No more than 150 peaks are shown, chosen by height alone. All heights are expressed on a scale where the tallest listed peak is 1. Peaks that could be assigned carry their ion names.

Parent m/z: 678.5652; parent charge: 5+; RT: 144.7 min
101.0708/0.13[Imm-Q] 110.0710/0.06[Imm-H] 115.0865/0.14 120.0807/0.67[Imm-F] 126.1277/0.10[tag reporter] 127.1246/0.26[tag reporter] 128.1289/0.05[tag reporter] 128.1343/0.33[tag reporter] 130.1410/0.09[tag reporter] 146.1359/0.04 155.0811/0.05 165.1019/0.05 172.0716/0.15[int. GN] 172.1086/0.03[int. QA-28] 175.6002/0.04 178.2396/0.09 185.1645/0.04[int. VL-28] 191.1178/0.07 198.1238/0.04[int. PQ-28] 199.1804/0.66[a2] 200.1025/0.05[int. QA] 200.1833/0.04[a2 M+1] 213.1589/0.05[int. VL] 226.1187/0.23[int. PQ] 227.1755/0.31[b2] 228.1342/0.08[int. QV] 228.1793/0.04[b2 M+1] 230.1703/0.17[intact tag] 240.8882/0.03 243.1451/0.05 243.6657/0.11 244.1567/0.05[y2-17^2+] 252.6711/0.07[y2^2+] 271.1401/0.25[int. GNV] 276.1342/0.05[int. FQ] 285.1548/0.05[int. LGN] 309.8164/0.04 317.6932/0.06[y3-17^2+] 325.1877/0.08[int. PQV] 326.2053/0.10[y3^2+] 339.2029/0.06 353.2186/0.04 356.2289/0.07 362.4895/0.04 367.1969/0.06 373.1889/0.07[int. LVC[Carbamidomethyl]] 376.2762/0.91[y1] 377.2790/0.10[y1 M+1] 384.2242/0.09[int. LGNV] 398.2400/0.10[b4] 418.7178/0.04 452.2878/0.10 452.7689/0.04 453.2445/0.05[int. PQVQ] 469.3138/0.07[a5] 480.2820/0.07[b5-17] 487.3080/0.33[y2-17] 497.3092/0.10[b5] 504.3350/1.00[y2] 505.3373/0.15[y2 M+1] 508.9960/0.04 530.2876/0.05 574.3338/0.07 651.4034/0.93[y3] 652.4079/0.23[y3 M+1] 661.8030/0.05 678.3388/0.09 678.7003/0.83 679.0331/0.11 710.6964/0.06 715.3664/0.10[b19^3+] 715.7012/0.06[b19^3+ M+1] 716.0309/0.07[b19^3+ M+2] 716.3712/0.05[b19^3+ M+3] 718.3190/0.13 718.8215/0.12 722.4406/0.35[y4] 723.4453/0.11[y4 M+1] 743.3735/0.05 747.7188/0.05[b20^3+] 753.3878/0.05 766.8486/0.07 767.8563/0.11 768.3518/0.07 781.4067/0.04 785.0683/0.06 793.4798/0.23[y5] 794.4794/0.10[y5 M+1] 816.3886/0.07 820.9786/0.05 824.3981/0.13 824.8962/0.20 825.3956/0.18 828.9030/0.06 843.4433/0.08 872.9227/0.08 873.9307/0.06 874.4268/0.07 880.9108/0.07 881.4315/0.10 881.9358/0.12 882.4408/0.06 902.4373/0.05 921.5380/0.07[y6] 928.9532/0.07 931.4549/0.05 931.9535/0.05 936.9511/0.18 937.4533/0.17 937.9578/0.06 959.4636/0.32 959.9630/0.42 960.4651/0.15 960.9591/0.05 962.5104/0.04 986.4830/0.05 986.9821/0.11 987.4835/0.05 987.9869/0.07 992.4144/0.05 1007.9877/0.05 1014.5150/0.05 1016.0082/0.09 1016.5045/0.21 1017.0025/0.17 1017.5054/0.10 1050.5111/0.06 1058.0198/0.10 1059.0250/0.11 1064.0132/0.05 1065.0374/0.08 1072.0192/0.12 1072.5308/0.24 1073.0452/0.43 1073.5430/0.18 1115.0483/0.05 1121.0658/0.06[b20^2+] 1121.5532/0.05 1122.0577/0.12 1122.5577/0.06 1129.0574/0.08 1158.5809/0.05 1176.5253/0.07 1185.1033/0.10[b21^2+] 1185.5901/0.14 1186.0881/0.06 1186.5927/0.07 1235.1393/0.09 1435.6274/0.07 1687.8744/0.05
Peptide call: LLGNVLVC[Carbamidomethyl]VLAHHFGHDFNPQVQAAFQK[TMT6plex]
Est. probability: 90%
Monoisotopic mass: 3387.7866 Da; Error: +0.9 ppm; Intensity explained: 51%; Backbone bonds with an ion: 12 of 27; Order not fixed by the main ion series: G3-N4, L6-N19

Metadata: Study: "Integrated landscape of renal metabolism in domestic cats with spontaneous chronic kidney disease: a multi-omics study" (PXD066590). The sample was sourced from Felis catus. Experimental condition: material: kidney medulla. Proteolytic enzyme: trypsin. The measurements were made on Orbitrap Fusion Lumos.